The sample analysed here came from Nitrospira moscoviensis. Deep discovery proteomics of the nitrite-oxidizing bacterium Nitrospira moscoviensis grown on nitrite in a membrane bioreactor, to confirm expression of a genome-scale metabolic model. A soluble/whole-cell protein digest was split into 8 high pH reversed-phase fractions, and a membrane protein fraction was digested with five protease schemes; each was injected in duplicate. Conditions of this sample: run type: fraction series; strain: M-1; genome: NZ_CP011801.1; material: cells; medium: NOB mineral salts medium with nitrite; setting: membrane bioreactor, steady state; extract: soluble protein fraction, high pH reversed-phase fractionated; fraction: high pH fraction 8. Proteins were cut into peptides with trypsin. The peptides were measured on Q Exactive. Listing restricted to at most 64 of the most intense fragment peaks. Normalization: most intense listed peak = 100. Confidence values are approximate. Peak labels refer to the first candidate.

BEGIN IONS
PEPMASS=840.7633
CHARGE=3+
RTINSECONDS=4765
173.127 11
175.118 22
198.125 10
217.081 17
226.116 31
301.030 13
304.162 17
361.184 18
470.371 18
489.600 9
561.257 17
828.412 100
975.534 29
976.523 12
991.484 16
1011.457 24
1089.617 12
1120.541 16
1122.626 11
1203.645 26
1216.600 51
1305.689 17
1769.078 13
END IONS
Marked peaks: 175.118 [y1]; 304.162 [y2]; 561.257 [y5]; 828.412 [y8]; 991.484 [y9]; 1216.600 [y12]; 975.534 [b8]; 1203.645 [b10]; 217.081 [internal DT]; 226.116 [internal PGA]
Candidate sequences: {"FNRPIVTFIDTPGAYPGIGAEER": "90%"}
Modified residues: none
Molecular formula: C115H174N30O34
Calculated monoisotopic mass: 2519.2809 Da
Share of listed intensity explained: 64%
Backbone bonds with an ion: 8 of 22
From protein: Acetyl-coenzyme A carboxylase carboxyl transferase subunit alpha (accA, A0A0K2GBY5)
Position in protein: 148-170
Measured neutral mass: 2519.268 Da